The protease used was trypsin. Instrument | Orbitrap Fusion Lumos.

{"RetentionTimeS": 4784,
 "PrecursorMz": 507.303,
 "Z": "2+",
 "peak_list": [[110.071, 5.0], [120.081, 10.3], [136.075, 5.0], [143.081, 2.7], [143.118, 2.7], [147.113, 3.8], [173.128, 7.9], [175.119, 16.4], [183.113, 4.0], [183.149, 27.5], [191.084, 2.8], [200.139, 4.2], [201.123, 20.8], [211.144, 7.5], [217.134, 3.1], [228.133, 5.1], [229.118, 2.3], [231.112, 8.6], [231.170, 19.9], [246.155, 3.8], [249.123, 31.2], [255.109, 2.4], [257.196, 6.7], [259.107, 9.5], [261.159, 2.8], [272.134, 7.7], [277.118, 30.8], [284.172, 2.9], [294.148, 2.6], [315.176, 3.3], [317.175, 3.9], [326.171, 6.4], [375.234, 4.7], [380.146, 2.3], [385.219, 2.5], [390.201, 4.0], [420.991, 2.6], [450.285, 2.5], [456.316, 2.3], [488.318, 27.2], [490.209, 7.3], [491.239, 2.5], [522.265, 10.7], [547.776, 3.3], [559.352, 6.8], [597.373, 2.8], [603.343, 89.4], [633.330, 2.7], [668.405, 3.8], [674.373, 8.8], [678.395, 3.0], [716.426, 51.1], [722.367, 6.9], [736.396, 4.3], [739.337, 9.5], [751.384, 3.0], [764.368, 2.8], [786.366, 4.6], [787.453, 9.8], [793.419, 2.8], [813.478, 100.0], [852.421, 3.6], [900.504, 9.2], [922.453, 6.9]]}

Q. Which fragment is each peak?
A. 175.119 [y1], 375.234 [y3], 488.318 [y4], 603.343 [y5], 716.426 [y6], 813.478 [y7], 900.504 [y8], 201.123 [b2], 183.113 [b2-18], 173.128 [a2], 183.149 [PI-28 internal], 211.144 [PI internal], 229.118 [ID internal], 326.171 [PID internal]

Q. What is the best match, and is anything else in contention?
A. LSPIDLSIR (99%)

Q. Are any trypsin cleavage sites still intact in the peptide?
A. No, none.